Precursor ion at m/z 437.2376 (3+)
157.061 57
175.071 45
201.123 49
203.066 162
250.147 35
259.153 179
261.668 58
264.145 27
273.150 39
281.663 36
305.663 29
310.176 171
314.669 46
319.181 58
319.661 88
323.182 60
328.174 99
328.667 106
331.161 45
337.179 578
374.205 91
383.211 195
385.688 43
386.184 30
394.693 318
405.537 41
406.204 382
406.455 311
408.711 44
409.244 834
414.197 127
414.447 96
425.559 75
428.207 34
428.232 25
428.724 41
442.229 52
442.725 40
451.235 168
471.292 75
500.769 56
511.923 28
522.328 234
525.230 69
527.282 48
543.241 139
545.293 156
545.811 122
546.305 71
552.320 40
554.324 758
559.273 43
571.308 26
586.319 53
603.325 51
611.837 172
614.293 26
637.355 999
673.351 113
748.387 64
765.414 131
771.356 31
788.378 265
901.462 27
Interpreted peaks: 310.176 is y2; 409.244 is y3; 522.328 is y4; 261.668 is y4++; 637.355 is y5; 319.181 is y5++; 765.414 is y6; 383.211 is y6++; 554.324 is y9++; 611.837 is y10++; 203.066 is b2; 331.161 is b3; 545.293 is b5; 273.150 is b5++; 673.351 is b6; 337.179 is b6++; 788.378 is b7; 394.693 is b7++; 901.462 is b8; 451.235 is b8++; 500.769 is b9++; 748.387 is y6-NH3; 374.205 is y6-H2O++; 545.811 is y9-NH3++; 603.325 is y10-NH3++; 414.197 is b4-H2O; 527.282 is b5-H2O; 264.145 is b5-H2O++; 328.174 is b6-H2O++; 328.667 is b6-NH3++; 771.356 is b7-NH3; 385.688 is b7-H2O++; 386.184 is b7-NH3++; 442.229 is b8-H2O++; 442.725 is b8-NH3++; 175.071 is a2; 471.292 is int KTLQ
Proposed peptide: SDKTLQDIVYK (99%)
PTMs: none
Molecular formula: C58H96N14O20
Precursor error: -1.2 ppm
Explained intensity: 76%
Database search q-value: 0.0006
Observed mass: 1308.691 Da
Stretches of unproven order: T4-L5, Y10-K11

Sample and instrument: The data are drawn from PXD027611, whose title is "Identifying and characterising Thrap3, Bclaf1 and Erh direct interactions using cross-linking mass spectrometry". Origin (species): Mus musculus. Recorded for this sample: strain: mouse embryonic stem cells; material: nuclear extract; treatment: DSSO cross-linking; extract: anti-ARID1A immunoprecipitation, high-pH reversed-phase fractionated. Peptides were produced with trypsin as the protease. Precursors were fragmented using CID; instrument: Orbitrap Fusion Lumos.